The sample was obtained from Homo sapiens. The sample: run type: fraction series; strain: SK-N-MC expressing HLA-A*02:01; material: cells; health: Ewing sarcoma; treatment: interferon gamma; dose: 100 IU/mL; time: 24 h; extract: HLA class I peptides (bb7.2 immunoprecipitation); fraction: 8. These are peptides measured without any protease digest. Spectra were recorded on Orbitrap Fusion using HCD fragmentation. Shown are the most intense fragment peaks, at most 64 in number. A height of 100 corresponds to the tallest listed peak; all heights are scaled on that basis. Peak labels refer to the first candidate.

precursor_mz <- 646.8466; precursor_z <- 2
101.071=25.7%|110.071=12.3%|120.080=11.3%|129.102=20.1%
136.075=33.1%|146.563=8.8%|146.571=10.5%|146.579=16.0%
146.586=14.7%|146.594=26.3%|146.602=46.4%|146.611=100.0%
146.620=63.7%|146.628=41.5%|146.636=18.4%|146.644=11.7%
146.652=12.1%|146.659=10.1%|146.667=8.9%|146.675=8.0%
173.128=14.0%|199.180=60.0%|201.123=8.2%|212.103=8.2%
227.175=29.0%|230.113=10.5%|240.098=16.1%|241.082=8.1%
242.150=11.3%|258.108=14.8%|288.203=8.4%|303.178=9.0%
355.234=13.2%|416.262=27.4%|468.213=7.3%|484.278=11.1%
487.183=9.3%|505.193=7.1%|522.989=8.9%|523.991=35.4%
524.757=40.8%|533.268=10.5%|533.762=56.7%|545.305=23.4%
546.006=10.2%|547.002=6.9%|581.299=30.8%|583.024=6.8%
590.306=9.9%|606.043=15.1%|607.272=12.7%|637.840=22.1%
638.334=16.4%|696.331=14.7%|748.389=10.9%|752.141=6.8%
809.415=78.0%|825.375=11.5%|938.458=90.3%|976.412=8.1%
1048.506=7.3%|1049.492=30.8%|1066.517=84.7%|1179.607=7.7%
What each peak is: 288.20 y2, 416.26 y3, 545.31 y4, 809.42 y6, 938.46 y7, 1066.52 y8, 533.76 y8(2+), 1179.61 y9, 590.31 y9(2+), 227.18 b2, 355.23 b3, 484.28 b4, 748.39 b6, 581.30 b9(2+), 1048.51 y8-H2O, 1049.49 y8-NH3, 524.76 y8-H2O(2+), 199.18 a2, 637.84 p-H2O(2+), 638.33 p-NH3(2+), 230.11 internal QE-CO, 240.10 internal QE-H2O, 242.15 internal LQ, 258.11 internal QE, 101.07 immonium Q, 136.08 immonium Y
Ranking:
* LLQEYTEQRL (99%)
Mods: none | Calculated monoisotopic mass: 1291.6772 Da | Error: +1.1 ppm | Matched intensity: 54% | Backbone bonds with an ion: 8 of 9 | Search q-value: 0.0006 | Protein match: Supervillin (SVIL, O95425) | Species: Homo sapiens | Neutral mass: 1291.679 Da